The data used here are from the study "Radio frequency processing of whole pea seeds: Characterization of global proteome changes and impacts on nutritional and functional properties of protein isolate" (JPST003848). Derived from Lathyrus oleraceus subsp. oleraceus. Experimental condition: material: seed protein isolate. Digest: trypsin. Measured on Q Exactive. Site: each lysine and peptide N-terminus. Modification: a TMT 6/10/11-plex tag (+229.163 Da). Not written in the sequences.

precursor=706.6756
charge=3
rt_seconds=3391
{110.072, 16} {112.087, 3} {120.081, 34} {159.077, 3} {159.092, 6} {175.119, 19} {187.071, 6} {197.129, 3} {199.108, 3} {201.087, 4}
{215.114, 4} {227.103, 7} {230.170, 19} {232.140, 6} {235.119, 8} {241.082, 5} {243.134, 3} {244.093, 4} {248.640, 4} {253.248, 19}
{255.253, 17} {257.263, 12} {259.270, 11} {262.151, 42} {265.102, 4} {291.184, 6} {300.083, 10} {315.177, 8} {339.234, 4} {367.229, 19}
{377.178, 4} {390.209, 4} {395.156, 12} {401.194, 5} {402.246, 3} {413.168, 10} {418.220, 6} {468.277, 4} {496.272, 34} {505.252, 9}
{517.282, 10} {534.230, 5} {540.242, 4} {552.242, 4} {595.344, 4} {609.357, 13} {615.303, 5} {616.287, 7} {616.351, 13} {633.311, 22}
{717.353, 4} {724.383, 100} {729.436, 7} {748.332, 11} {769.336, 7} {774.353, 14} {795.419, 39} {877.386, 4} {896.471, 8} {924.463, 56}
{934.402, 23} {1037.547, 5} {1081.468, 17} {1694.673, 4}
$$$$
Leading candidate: HEIDAELFGEDQSWGR
Reliability: confident
Not ruled out: -
Calculated mass: 2117.0017 Da | Precursor mass error: +1.5 ppm | Matched intensity: 66% | Cleavages seen: 15 of 15 | Source protein: Eukaryotic translation initiation factor isoform 4G-1 (KIW84_040287, A0A9D4X4U4) | Location: 98-113 | Species: Pisum sativum
Marked peaks: 110.072 (imm H), 112.087 (imm R-NH3), 120.081 (imm F), 159.077 (internal DA-CO), 159.092 (imm W), 175.119 (y1), 187.071 (internal DA), 201.087 (internal AE), 215.114 (y2-NH3), 230.170 (whole tag), 232.140 (y2), 243.134 (internal EI), 244.093 (internal DQ), 248.640 (b2++), 339.234 (a1), 367.229 (b1), 401.194 (y3-NH3), 418.220 (y3), 468.277 (a2), 496.272 (b2), 505.252 (y4), 609.357 (b3), 615.303 (y5-H2O), 616.287 (y5-NH3), 633.311 (y5), 724.383 (b4), 748.332 (y6), 795.419 (b5), 877.386 (y7), 896.471 (a6), 924.463 (b6), 934.402 (y8), 1037.547 (b7), 1081.468 (y9)
Likely co-fragmented peptide: TGEVIAQVAEGDAEDINR, 3+, precursor 706.03. Ions: 402.246 (y3), 517.282 (b3), 616.351 (b4), 717.353 (y6), 729.436 (b5)